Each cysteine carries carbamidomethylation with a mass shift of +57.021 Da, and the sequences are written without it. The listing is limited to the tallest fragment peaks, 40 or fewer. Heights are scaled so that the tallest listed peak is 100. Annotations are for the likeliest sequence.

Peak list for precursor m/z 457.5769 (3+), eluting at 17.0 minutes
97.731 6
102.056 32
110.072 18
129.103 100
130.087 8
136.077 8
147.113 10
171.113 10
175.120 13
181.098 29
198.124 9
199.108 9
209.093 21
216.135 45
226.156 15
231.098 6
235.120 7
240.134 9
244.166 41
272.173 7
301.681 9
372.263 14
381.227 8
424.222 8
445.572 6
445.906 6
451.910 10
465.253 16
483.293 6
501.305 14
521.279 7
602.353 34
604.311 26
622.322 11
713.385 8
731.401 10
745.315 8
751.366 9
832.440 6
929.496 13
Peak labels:
y1 +K: 147.113
y2 +P: 244.166
y3 +K: 372.263
y4 +E: 501.305
y5 +T: 602.353
y5++: 301.681
y6 +E: 731.401
y7 +T: 832.440
y8 +P: 929.496
y8++: 465.253
y1-H2O: 129.103
y1-NH3: 130.087
y2-H2O: 226.156
y4-H2O: 483.293
y6-H2O: 713.385
b2-H2O: 209.093
b4-H2O: 424.222
b5-H2O: 521.279
b6-H2O: 622.322
b7-H2O: 751.366
a1: 102.056
a2: 199.108
SK-H2O internal: 198.124
SK internal: 216.135
TE internal: 231.098
Candidate peptides:
#1 EPSKPTETEKPK | 99%
Monoisotopic mass: 1369.7089 Da | Error: -0.0 ppm | Cleavages seen: 8 of 11 | From protein: Neurofilament heavy polypeptide (Nefh, P19246) | Position in protein: 999-1010 | Protein's organism: Mus musculus | Observed mass: 1369.709 Da | Order not shown by the fragments: E1-K4

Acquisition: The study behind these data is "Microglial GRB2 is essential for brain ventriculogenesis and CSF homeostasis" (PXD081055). Sample from Mus musculus. Protease for the digest: trypsin. Acquisition details: instrument Q Exactive Plus, fragmentation HCD.